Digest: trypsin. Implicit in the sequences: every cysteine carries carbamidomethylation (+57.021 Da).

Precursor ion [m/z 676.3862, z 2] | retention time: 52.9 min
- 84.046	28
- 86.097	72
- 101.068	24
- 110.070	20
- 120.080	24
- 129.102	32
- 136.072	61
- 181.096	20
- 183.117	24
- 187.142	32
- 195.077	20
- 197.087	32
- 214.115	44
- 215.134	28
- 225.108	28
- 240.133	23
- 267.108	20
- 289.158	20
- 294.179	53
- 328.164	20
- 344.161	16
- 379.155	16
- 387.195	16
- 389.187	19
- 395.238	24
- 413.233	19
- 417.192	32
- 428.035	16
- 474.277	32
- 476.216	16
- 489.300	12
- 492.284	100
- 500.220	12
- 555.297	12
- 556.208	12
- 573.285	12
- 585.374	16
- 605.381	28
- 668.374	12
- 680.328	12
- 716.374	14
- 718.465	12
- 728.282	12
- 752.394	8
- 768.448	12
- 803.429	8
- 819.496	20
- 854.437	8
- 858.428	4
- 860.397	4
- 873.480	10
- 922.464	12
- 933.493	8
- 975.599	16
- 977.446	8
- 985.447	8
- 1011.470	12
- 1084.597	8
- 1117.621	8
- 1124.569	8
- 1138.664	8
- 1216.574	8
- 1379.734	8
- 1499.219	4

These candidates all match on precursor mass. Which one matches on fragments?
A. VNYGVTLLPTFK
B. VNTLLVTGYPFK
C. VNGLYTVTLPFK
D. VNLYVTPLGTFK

Option A.

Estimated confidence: confident, 99%
Marked peaks: y2 294.179; y3 395.238; y4 492.284; y5 605.381; y6 718.465; y7 819.496; y9 975.599; y10 1138.664; b2 214.115; y1-H2O 129.102; y4-H2O 474.277; b2-NH3 197.087; b4-NH3 417.192; immonium L/I 86.097; immonium F 120.080